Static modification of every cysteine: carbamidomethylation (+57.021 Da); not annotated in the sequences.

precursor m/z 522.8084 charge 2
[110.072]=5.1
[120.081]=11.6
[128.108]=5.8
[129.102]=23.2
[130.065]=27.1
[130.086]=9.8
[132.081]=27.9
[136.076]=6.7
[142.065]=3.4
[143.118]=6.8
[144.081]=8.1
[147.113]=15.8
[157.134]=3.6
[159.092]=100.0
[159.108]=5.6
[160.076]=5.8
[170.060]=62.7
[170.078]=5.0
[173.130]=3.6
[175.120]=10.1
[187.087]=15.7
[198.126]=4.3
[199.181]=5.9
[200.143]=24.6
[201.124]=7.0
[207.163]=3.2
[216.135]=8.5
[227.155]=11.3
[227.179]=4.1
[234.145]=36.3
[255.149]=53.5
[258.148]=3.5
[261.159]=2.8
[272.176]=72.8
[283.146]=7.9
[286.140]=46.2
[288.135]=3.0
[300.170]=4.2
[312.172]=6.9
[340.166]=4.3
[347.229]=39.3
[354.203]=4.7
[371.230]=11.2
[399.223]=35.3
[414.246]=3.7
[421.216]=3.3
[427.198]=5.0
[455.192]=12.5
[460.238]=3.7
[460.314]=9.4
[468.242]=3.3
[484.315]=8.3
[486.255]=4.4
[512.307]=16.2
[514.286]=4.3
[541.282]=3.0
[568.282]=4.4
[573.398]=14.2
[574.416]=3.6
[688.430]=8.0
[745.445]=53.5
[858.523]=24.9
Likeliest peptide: WLGDLILSK
P(correct): 0.99
Mods: none | Molecular formula: C50H81N11O13 | Theoretical neutral mass: 1043.6015 Da | Explained intensity: 54%
Fragment annotation:
y(1) +K 147.11
y(2) +S 234.15
y(3) +L 347.23
y(4) +I 460.31
y(5) +L 573.40
y(6) +D 688.43
y(7) +G 745.45
y(8) +L 858.52
b(2) +WL 300.17
y(1)-18 129.10
y(1)-17 130.09
y(2)-18 216.14
a(2) 272.18
internal LS-28 173.13
internal LS 201.12
internal LGD 286.14
internal LGDL 399.22
imm(W) 159.09

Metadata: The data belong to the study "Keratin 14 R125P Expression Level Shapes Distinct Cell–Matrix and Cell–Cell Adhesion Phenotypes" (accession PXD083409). Organism: Homo sapiens. Sample conditions: material: integrin adhesion complexes from keratinocytes; time: 72 h culture; extract: DTBP-crosslinked integrin adhesion complex isolation, in-gel trypsin digestion. The protease here was trypsin. Measurements were performed with Q Exactive HF as the instrument.